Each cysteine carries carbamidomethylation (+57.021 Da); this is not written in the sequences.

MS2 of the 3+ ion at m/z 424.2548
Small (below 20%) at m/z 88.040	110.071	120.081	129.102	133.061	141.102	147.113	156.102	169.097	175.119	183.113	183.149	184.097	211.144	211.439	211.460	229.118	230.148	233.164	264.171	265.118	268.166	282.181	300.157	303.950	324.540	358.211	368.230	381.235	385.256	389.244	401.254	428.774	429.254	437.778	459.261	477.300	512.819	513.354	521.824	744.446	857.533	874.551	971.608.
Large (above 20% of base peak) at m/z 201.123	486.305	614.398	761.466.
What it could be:
- DIAPLFTKPLR | 99%
Error: -1.5 ppm
Share of listed intensity explained: 89%
Backbone bonds with an ion: 8 of 10
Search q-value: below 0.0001
Protein match: Titin (Ttn, A2ASS6)
Stretches of unproven order: D1-I2, P9-L10
Labelled peaks: 88.04 a1; 120.08 imm. F; 141.10 internal-AP-28; 169.10 internal-AP; 175.12 y1; 183.15 internal-PL-28; 201.12 a2; 211.14 internal-PL; 229.12 b2; 230.15 internal-TK; 282.18 internal-IAP; 300.16 b3; 324.54 y8^3+; 358.21 internal-PLF; 368.23 y3-17; 381.24 y6^2+; 385.26 y3; 428.77 y7-18^2+; 437.78 y7^2+; 459.26 internal-PLFT; 477.30 y8-18^2+; 486.31 y8^2+; 512.82 y9-18^2+; 513.35 y4; 521.82 y9^2+; 614.40 y5; 744.45 y6-17; 761.47 y6; 874.55 y7; 971.61 y8

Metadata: Derived from Mus musculus. The enzyme used for digestion was trypsin. Acquisition: HCD on Q Exactive HF.